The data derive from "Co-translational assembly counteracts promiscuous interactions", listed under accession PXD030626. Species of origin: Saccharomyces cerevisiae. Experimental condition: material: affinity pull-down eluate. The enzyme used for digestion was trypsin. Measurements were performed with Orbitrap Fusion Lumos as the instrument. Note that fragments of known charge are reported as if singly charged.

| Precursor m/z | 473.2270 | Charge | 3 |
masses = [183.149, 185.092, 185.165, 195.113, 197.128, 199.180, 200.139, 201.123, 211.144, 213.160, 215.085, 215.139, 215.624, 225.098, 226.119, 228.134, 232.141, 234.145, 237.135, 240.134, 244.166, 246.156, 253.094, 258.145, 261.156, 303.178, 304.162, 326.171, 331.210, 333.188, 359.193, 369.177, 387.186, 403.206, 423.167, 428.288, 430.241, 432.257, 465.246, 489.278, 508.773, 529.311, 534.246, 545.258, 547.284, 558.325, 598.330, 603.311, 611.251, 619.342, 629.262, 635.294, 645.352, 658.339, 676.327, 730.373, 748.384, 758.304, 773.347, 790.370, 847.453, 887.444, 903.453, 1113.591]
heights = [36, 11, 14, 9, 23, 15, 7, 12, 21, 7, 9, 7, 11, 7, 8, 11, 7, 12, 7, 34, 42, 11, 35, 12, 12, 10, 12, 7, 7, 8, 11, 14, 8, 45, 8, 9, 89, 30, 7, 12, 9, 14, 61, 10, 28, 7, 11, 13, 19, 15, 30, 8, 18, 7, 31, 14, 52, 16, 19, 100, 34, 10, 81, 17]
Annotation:
ion	m/z
y3 +NNR	403.206
y4 +M	534.246
y5 +T	635.294
b2 +LV	213.160
b4 +HD	465.246
a2	185.165
Suggested sequence: LVHDFNGTMNNR
How sure: 0.90
Monoisotopic mass: 1416.6568 Da
Precursor mass error: +1.6 ppm
Explained intensity: 11%
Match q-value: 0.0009
Protein's organism: Saccharomyces cerevisiae
Observed mass: 1416.659 Da